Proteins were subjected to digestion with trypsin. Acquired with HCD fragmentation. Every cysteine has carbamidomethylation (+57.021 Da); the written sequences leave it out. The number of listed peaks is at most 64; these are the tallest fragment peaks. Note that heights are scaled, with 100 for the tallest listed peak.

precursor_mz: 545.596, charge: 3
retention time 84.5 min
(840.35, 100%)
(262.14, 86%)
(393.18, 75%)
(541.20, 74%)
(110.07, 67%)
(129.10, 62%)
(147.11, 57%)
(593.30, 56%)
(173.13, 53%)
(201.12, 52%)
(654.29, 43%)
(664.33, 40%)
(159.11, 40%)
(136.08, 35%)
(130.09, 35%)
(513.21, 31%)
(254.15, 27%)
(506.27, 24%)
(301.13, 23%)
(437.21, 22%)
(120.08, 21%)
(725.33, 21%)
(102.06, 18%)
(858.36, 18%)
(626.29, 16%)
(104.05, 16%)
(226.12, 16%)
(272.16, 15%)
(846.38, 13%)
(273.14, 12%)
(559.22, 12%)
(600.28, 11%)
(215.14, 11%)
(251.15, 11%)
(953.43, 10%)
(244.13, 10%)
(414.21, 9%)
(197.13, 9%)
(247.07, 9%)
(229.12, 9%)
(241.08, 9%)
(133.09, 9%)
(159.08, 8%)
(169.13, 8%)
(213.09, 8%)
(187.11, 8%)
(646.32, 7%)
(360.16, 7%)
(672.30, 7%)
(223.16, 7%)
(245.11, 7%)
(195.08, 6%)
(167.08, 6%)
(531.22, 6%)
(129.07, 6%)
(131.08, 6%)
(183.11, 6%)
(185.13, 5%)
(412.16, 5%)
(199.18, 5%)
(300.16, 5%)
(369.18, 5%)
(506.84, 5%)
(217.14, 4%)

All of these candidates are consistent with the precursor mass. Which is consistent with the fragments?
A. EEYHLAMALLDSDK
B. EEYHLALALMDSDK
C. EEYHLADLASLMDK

The peptide is EEYHLADLASLMDK (C).

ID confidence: very high
Fragment matches:
147.11 → y1
262.14 → y2
393.18 → y3
506.27 → y4
593.30 → y5
664.33 → y6
559.22 → b4
672.30 → b5
858.36 → b7
129.10 → y1-H2O
130.09 → y1-NH3
244.13 → y2-H2O
245.11 → y2-NH3
646.32 → y6-H2O
241.08 → b2-H2O
541.20 → b4-H2O
654.29 → b5-H2O
725.33 → b6-H2O
840.35 → b7-H2O
953.43 → b8-H2O
102.06 → a1
531.22 → a4
131.08 → internal AS-CO
159.08 → internal AS
173.13 → internal SL-CO
183.11 → internal SL-H2O
185.13 → internal LA
201.12 → internal SL
223.16 → internal HL-CO
229.12 → internal DL
247.07 → internal MD
251.15 → internal HL
254.15 → internal LAS-H2O
272.16 → internal LAS
273.14 → internal YH-CO
300.16 → internal LAD
301.13 → internal YH
360.16 → internal LMD
414.21 → internal YHL
437.21 → internal HLAD
104.05 → Imm-M
110.07 → Imm-H
136.08 → Imm-Y